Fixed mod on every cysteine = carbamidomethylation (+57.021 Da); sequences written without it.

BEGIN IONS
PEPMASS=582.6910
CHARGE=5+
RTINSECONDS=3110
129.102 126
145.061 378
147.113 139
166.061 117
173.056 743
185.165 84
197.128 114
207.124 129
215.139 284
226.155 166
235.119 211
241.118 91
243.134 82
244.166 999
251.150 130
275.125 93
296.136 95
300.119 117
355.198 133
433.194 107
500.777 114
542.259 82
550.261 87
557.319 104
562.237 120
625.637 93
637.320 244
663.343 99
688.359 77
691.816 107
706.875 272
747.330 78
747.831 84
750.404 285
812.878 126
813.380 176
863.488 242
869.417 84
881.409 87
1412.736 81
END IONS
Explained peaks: {"147.11": "y1", "244.17": "y2", "637.32": "y5", "750.40": "y6", "863.49": "y7", "500.78": "y8(2+)", "557.32": "y9(2+)", "1412.74": "y12", "706.88": "y12(2+)", "688.36": "y18(3+)", "173.06": "b1", "129.10": "y1-H2O", "226.16": "y2-H2O", "355.20": "y3-H2O", "145.06": "a1", "207.12": "internal HP-CO", "215.14": "internal LE-CO", "235.12": "internal HP", "243.13": "internal LE", "251.15": "internal IH", "275.13": "internal HH", "296.14": "internal SAH", "300.12": "internal PSD", "433.19": "internal SAHH", "550.26": "internal PSDIH", "663.34": "internal PSDIHL"}
Putative peptide: [+43.0058]-ELESAHHPFTAPHPSDIHLLYTEPK
Certainty: strong, 90%
Alternative assignments: none
Theoretical neutral mass: 2908.4144 Da
Precursor mass error: +1.4 ppm
Matched intensity: 79%
Precursor neutral mass: 2908.419 Da

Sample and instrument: The sample was obtained from Homo sapiens. Recorded for this sample: clinical group: histologically normal; time: adult; material: CD4+ T cells; extract: basic reversed-phase peptide fractionation; method: basic reversed-phase fractionation, LTQ Orbitrap Elite; fraction: 24. The peptides result from digestion with trypsin. Fragment ions were generated by HCD.